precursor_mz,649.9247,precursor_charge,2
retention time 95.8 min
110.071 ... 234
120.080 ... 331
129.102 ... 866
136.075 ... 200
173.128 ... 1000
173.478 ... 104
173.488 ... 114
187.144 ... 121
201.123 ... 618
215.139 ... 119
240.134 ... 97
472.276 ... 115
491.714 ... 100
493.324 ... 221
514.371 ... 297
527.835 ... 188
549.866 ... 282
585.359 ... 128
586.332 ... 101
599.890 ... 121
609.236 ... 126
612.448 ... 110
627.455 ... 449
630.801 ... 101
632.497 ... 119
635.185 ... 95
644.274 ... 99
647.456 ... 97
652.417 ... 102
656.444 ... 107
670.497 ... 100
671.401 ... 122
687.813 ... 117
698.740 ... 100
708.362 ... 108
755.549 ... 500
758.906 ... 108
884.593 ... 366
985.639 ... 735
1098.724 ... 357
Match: SLLTEKLLRLL
Probability: 0.99
Modifications: none
Calculated monoisotopic mass: 1297.8333 Da
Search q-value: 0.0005
Protein's organism: Homo sapiens
Neutral mass: 1297.835 Da
Stretches of unproven order: S1-L2, L8-R9
Peak labels:
ion	m/z
a2	173.128
internal-LT-CO	187.144
b2	201.123
internal-LT	215.139
internal-LTEK	472.276
y8²⁺	493.324
y4	514.371
b9²⁺	527.835
y9²⁺	549.866
y5	627.455
y6	755.549
y7	884.593
y8	985.639
y9	1098.724

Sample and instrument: Source organism: Homo sapiens. Experimental condition: run type: fraction series; strain: SK-N-MC expressing HLA-A*02:01; material: cells; health: Ewing sarcoma; treatment: interferon gamma; dose: 100 IU/mL; time: 24 h; extract: HLA class I peptides (bb7.2 immunoprecipitation); fraction: 6. The peptides under study were measured in the absence of a protease digestion step. Acquisition: HCD on Orbitrap Fusion.